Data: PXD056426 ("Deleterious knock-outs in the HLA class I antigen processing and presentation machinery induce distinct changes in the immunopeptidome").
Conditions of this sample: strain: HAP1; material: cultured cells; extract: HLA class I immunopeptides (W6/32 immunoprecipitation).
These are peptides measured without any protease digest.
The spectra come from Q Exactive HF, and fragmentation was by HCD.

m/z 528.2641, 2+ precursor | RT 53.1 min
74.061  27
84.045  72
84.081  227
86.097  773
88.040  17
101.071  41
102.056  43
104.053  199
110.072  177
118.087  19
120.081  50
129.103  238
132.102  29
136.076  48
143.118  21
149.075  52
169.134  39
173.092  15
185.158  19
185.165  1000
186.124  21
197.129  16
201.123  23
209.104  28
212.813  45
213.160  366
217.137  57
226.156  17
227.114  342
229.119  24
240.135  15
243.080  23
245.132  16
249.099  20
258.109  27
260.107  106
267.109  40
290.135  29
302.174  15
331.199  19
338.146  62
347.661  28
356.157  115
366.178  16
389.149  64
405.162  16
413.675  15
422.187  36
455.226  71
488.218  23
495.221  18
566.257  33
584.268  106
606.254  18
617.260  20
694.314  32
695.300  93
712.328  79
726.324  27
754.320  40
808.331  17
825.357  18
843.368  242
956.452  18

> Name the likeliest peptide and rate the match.
VIMQEVEHA (99%)

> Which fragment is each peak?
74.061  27 [none]
84.045  72 [imm(E-H2O)]
84.081  227 [none]
86.097  773 [imm(L/I)]
88.040  17 [none]
101.071  41 [imm(Q)]
102.056  43 [imm(E)]
104.053  199 [imm(M)]
110.072  177 [imm(H)]
118.087  19 [none]
120.081  50 [none]
129.103  238 [none]
132.102  29 [none]
136.076  48 [none]
143.118  21 [none]
149.075  52 [none]
169.134  39 [none]
173.092  15 [none]
185.158  19 [none]
185.165  1000 [a2]
186.124  21 [none]
197.129  16 [none]
201.123  23 [int(EV-CO)]
209.104  28 [y2-H2O]
212.813  45 [none]
213.160  366 [b2]
217.137  57 [int(IM-CO)]
226.156  17 [none]
227.114  342 [y2]
229.119  24 [int(EV)]
240.135  15 [none]
243.080  23 [none]
245.132  16 [int(IM)]
249.099  20 [int(EH-H2O)]
258.109  27 [int(QE)]
260.107  106 [int(MQ)]
267.109  40 [int(EH)]
290.135  29 [none]
302.174  15 [none]
331.199  19 [none]
338.146  62 [y3-H2O]
347.661  28 [y6-H2O++]
356.157  115 [y3]
366.178  16 [int(VEH)]
389.149  64 [int(MQE)]
405.162  16 [none]
413.675  15 [y7-NH3++]
422.187  36 [y7++]
455.226  71 [y4]
488.218  23 [int(MQEV)]
495.221  18 [int(EVEH)]
566.257  33 [y5-H2O]
584.268  106 [y5]
606.254  18 [none]
617.260  20 [none]
694.314  32 [y6-H2O]
695.300  93 [y6-NH3]
712.328  79 [y6]
726.324  27 [none]
754.320  40 [none]
808.331  17 [none]
825.357  18 [y7-H2O]
843.368  242 [y7]
956.452  18 [y8]

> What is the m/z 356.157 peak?
m/z 356.157 is y3: the last 3 residues (EHA), charge 1+.

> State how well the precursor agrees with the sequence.
The theoretical value, m/z 528.2631, yields a relative error of +1.8 ppm.

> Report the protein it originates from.
Prostate androgen-regulated mucin-like protein 1 (PARM1, Q6UWI2), residues 245 to 253.

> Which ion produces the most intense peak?
The signal at m/z 185.165 is annotated a2: the first 2 residues (VI), charge 1+, minus CO.